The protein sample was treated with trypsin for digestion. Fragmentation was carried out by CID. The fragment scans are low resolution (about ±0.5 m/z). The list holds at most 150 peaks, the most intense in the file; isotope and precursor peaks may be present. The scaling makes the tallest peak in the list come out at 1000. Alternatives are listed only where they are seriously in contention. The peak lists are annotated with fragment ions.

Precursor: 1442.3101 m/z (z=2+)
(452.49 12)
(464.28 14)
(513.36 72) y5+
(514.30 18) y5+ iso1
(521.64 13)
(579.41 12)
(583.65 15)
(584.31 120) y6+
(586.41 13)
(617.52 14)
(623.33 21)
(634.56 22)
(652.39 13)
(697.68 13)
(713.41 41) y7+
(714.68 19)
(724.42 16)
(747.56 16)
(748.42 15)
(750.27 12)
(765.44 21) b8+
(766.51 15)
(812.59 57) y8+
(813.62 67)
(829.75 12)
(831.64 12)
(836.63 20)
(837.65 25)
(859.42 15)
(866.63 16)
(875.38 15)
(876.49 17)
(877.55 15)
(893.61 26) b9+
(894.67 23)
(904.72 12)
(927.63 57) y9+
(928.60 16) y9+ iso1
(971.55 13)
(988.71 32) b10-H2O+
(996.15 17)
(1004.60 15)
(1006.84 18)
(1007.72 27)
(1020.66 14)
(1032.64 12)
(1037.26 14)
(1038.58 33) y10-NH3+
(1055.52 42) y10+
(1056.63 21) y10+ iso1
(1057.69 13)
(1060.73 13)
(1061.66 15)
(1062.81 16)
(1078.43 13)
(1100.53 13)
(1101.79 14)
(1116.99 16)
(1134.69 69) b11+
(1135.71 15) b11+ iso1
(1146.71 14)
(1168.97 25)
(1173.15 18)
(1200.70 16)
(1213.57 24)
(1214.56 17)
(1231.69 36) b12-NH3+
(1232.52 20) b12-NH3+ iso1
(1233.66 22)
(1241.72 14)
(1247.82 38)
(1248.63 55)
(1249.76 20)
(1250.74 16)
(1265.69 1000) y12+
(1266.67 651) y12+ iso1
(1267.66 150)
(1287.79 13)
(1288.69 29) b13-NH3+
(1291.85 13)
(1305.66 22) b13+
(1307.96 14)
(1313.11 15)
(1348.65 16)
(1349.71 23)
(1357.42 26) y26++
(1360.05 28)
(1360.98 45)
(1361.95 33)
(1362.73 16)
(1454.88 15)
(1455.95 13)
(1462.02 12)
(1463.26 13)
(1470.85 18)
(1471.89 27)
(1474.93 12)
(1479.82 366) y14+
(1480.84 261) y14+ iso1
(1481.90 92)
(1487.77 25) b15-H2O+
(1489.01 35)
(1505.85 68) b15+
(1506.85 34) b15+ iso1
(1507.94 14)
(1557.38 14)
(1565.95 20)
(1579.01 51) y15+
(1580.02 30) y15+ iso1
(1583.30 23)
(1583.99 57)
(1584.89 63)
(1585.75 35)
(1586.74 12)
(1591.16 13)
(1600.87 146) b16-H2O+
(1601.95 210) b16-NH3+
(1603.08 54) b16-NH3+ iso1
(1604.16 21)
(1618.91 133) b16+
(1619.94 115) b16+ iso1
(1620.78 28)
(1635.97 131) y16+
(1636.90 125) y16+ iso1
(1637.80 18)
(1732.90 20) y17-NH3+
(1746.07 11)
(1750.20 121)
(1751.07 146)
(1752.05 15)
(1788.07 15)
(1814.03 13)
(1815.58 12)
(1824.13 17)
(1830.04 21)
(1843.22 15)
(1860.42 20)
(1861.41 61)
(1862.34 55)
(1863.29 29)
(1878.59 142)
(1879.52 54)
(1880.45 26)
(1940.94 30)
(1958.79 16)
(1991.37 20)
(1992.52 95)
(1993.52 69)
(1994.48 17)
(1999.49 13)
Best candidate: GLGPVDLLQLQNGVTLPLQDVEAPAGIR, 99%
Modifications: none
Chemical formula: C128H215N35O40
Monoisotopic mass: 2882.5866 Da
Precursor error: +6.6 ppm
Measured neutral mass: 2882.606 Da
Residues whose order the peaks leave open: G1-L2, G3-L8, L10-Q11, P17-L18, P24-R28